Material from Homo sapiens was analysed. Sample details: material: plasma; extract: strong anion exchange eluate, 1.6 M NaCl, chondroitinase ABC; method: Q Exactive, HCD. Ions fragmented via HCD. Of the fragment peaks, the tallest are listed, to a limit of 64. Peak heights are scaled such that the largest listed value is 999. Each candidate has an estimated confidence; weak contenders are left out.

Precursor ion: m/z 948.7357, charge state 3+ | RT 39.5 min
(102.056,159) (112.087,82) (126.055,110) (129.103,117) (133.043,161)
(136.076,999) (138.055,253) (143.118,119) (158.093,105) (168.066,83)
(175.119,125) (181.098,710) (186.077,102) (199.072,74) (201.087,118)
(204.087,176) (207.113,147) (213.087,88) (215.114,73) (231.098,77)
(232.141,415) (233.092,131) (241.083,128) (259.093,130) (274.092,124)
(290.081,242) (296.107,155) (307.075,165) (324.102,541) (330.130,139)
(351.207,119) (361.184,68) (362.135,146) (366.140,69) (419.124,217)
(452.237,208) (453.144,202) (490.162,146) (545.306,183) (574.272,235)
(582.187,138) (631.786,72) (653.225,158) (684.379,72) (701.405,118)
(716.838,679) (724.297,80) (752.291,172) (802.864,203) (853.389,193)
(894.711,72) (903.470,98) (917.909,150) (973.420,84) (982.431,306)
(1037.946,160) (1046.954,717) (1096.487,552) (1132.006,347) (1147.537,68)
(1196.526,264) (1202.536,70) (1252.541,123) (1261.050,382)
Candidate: YC(cam)EEAVEEETGDGLDEDSDRAIEGR (prob. 0.99)
PTMs: carbamidomethylation on C2 | Molecular formula: C113H174N32O52S | Share of listed intensity explained: 85% | From protein: Prothrombin (F2, P00734) | Location: 290-314 | Measured neutral mass: 2843.185 Da
Assignments: y_1 +R at 175.119; y_2 +G at 232.141; y_3 +E at 361.184; y_3^2+ at 181.098; y_5 +AI at 545.306; y_6 +R at 701.405; y_6^2+ at 351.207; y_8 +SD at 903.470; y_8^2+ at 452.237; y_10 +ED at 1147.537; y_10^2+ at 574.272; y_11^2+ +D at 631.786; y_13^2+ +GL at 716.838; y_15^2+ +GD at 802.864; y_16^2+ +T at 853.389; y_17^2+ +E at 917.909; y_18^2+ +E at 982.431; y_19^2+ +E at 1046.954; y_20^2+ +V at 1096.487; y_21^2+ +A at 1132.006; y_22^2+ +E at 1196.526; y_23^2+ +E at 1261.050; b_2 +YC(cam) at 324.102; b_3 +E at 453.144; b_4 +E at 582.187; b_5 +A at 653.225; b_6 +V at 752.291; y_1-17 at 158.093; y_2-17 at 215.114; y_6-17 at 684.379; y_18-18^2+ at 973.420; y_19-18^2+ at 1037.946; y_23-17^2+ at 1252.541; a_2 at 296.107; a_6 at 724.297; internal EA at 201.087; internal ET-18 at 213.087; internal ET at 231.098; internal EE-18 at 241.083; internal EE at 259.093; internal C(cam)E at 290.081; internal EEA at 330.130; internal C(cam)EE at 419.124; internal C(cam)EEA at 490.162; imm. E at 102.056; imm. R-17 at 112.087; imm. C(cam) at 133.043; imm. Y at 136.076